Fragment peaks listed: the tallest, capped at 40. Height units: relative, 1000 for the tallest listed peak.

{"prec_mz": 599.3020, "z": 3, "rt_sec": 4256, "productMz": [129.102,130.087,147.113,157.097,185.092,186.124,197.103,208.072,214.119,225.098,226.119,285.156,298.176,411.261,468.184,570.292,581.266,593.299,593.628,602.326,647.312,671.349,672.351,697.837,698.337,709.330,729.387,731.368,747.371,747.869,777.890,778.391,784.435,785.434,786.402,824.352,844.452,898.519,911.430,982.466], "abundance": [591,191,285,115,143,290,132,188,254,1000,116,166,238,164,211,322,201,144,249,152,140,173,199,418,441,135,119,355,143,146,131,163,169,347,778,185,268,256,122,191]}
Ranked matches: {"SHNEIQDKLEQAQQK": "99%"}
Modified residues: none
Molecular formula: C74H122N24O28
Calculated mass: 1794.8860 Da
Precursor error: -1.0 ppm
Intensity explained: 56%
Cleavages seen: 11 of 14
Protein: Restin homolog (CLIP-190, Q9VJE5)
Position in protein: 1414-1428
Protein's organism: Drosophila melanogaster
Order not shown by the fragments: Q11-Q14
Peak annotations:
y1-H2O+	129.10
y1-NH3+	130.09
y1+	147.11
a2+	197.10
b2+	225.10
b4+	468.18
y14+++	570.29
b5+	581.27
precursor-H2O+++	593.30
precursor-NH3+++	593.63
y5+	602.33
b6+	709.33
y12++	729.39
y6+	731.37
y13-NH3++	777.89
y13-NH3++ iso1	778.39
y13++	786.40
b7+	824.35
y7+	844.45

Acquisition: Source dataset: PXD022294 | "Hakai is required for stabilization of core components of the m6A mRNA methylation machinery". The material is from Drosophila melanogaster. Experimental condition: strain: S2R+; material: cells; genotype: control knockdown (lacZ dsRNA). Digestion enzyme: trypsin. Tandem mass spectra were obtained on Q Exactive Plus by means of HCD fragmentation.